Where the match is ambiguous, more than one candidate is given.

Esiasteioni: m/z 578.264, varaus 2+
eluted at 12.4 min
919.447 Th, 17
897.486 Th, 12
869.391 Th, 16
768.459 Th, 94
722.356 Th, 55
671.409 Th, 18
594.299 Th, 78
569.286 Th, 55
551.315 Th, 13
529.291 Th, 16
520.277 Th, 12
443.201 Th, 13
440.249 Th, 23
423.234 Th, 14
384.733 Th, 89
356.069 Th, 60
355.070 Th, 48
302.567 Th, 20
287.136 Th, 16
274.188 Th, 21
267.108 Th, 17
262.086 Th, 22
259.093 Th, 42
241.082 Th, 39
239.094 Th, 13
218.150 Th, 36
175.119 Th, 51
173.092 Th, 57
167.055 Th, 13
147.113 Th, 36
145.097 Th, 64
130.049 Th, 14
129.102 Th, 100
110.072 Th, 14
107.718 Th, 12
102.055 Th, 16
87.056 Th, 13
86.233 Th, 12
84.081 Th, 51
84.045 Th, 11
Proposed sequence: TANM(ox)QGNTFR, probability 99%
Elemental formula: C46H74N16O17S
Calculated mass: 1154.5139 Da
Bond coverage: 6 of 9
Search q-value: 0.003
Measured neutral mass: 1154.513 Da
Order taken from the database: T1-A2, G6-N7, T8-F9
Labelled peaks: 594.30 (y_5), 145.10 (a_2), 173.09 (b_2), 722.36 (y_6), 175.12 (y_1), 287.14 (b_3), 869.39 (y_7), 423.23 (y_3), 87.06 (imm(N)), 84.05 (imm(Q-NH3))

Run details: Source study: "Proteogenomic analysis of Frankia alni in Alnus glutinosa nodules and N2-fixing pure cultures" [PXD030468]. Experimental condition: organism: Frankia alni; strain: ACN14a. Cleaved with trypsin. The data come from Q Exactive HF.